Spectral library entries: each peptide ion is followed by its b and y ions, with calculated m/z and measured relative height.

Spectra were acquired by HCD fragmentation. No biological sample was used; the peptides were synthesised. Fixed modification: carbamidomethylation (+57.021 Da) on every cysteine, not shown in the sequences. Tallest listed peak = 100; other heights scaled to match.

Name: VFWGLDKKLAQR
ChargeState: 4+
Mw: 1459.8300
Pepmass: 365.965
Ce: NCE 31
175.1190|20 "y1"
303.1775|6 "y2"
308.2005|5 "y5++"
372.2480|26 "y6++"
374.2146|26 "y3"
405.5717|4 "y10+++"
429.7614|12 "y7++"
486.3035|10 "y8++"
487.2987|57 "y4"
490.2449|3 "b4"
514.8142|100 "y9++"
607.8538|42 "y10++"
615.3937|41 "y5"
743.4886|9 "y6"
858.5156|10 "y7"

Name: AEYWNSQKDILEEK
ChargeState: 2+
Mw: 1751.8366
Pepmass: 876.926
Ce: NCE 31
147.1128|45 "y1"
201.0870|75 "b2"
276.1554|74 "y2"
364.1503|83 "b3"
405.1980|48 "y3"
518.2820|51 "y4"
545.2930|6 "y9++"
550.2296|24 "b4"
561.7462|10 "b9++"
602.3144|26 "y10++"
618.2882|3 "b10++"
631.3661|39 "y5"
664.2725|10 "b5"
695.3541|65 "y11++"
746.3931|36 "y6"
751.3046|8 "b6"
776.8857|100 "y12++"
841.4070|13 "y13++"
874.4880|31 "y7"
879.3632|6 "b7"
1002.5466|19 "y8"
1007.4581|3 "b8"
1089.5786|56 "y9"
1122.4851|35 "b9"
1203.6216|72 "y10"
1235.5691|26 "b10"
1348.6532|12 "b11"
1389.7009|30 "y11"
1477.6958|11 "b12"
1552.7642|8 "y12"
1606.7384|5 "b13"

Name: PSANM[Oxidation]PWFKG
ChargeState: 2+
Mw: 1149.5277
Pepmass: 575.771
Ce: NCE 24
185.0921|58 "b2"
204.1343|100 "y2"
256.1292|15 "b3"
351.2027|39 "y3"
370.1721|18 "b4"
391.1887|1 "y6++"
448.2102|1 "y7++"
483.7287|3 "y8++"
517.2075|62 "b5"
527.2448|11 "y9++"
537.2820|5 "y4"
538.2551|7 "b9++"
614.2603|4 "b6"
634.3348|77 "y5"
781.3702|12 "y6"
800.3396|28 "b7"
895.4131|21 "y7"
947.4080|56 "b8"
966.4502|50 "y8"
1053.4822|64 "y9"

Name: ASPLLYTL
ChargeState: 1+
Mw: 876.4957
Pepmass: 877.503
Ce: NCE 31
233.1496|20 "y2"
256.1292|20 "b3"
369.2133|100 "b4"
396.2129|9 "y3"
482.2973|76 "b5"
645.3607|28 "b6"
719.4338|36 "y6"
746.4083|9 "b7"

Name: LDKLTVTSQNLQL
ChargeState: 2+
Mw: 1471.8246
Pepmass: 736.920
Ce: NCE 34
132.1019|44 "y1"
229.1183|28 "b2"
260.1605|81 "y2"
357.2133|56 "b3"
373.2445|16 "y3"
386.2342|6 "b7++"
470.2973|100 "b4"
493.7795|6 "b9++"
550.8010|38 "b10++"
571.3450|72 "b5"
607.3430|28 "b11++"
670.4134|91 "b6"
771.4611|28 "b7"
803.4258|9 "y7"
858.4931|22 "b8"
986.5517|47 "b9"
1100.5946|81 "b10"
1213.6787|25 "b11"

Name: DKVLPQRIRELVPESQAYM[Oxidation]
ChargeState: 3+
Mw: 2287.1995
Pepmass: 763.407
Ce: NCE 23
166.0532|70 "y1"
244.1292|5 "b2"
329.1166|65 "y2"
400.1537|15 "y3"
724.4408|60 "b12++"
837.4941|10 "b7"
841.3397|15 "y7"
881.0045|5 "b15++"
916.9698|15 "y15++"
945.0338|35 "b16++"
973.5118|10 "y16++"
980.5524|100 "b17++"
1023.0460|15 "y17++"
1062.0840|75 "b18++"

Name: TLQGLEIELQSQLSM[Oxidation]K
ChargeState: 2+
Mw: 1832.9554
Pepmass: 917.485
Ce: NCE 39
147.1128|31 "y1"
215.1390|100 "b2"
294.1482|54 "y2"
343.1976|27 "b3"
381.1802|97 "y3"
400.2191|52 "b4"
494.2643|40 "y4"
513.3031|13 "b5"
622.3229|16 "y5"
642.3457|10 "b6"
709.3549|47 "y6"
837.4135|15 "y7"
884.4724|3 "b8"
950.4976|18 "y8"
1079.5402|13 "y9"
1192.6241|9 "y10"
1321.6667|5 "y11"

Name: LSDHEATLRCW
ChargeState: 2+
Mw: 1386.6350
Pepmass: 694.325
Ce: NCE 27
205.0972|31 "y1"
365.1278|13 "y2"
453.2092|18 "b4"
521.2289|19 "y3"
536.7533|82 "y8++"
582.2518|53 "b5"
592.2798|24 "b10++"
594.2667|48 "y9++"
634.3130|22 "y4"
637.7828|45 "y10++"
653.2889|17 "b6"
735.3607|27 "y5"
806.3978|100 "y6"
935.4404|91 "y7"
1023.5218|14 "b9"
1072.4993|20 "y8"
1187.5262|13 "y9"